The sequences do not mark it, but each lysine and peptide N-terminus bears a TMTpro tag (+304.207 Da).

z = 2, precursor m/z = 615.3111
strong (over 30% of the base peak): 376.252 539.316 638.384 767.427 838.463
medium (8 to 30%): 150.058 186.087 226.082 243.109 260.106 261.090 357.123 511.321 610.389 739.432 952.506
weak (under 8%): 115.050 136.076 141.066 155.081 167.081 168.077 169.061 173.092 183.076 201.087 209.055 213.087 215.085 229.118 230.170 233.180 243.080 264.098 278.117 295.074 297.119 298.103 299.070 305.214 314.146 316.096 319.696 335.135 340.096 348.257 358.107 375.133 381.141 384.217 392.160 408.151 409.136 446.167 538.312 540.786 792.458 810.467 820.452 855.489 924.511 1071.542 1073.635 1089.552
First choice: AYVEANQM
Confidence: almost certain
Chemical formula: C47[13C]7H85N11[15N]2O17S
Error: -0.5 ppm
Share of listed intensity explained: 80%
Cleavages seen: 7 of 7
Measured neutral mass: 1228.608 Da
Cleavage: one end was not made by the enzyme
Assignments: y1 = 150.058 | y2 = 278.117 | y3 = 392.160 | b1 = 376.252 | b2 = 539.316 | b3 = 638.384 | b4 = 767.427 | b5 = 838.463 | b6 = 952.506 | y2-H2O = 260.106 | y2-NH3 = 261.090 | y3-NH3 = 375.133 | y4-NH3 = 446.167 | b5-H2O = 820.452 | a1 = 348.257 | a2 = 511.321 | a3 = 610.389 | a4 = 739.432 | a5 = 810.467 | a6 = 924.511 | internal-EA-CO = 173.092 | internal-EA-H2O = 183.076 | internal-AN = 186.087 | internal-EA = 201.087 | internal-VE = 229.118 | internal-NQ = 243.109 | internal-ANQ = 314.146 | immonium Y = 136.076 | tag ion = 305.214

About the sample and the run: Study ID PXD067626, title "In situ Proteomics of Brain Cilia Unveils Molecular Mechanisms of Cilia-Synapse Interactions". The material is from Mus musculus. Sample details: extract: streptavidin-enriched biotinylated proteins; fraction: fraction 2. Proteolysis: trypsin. Fragmented by HCD.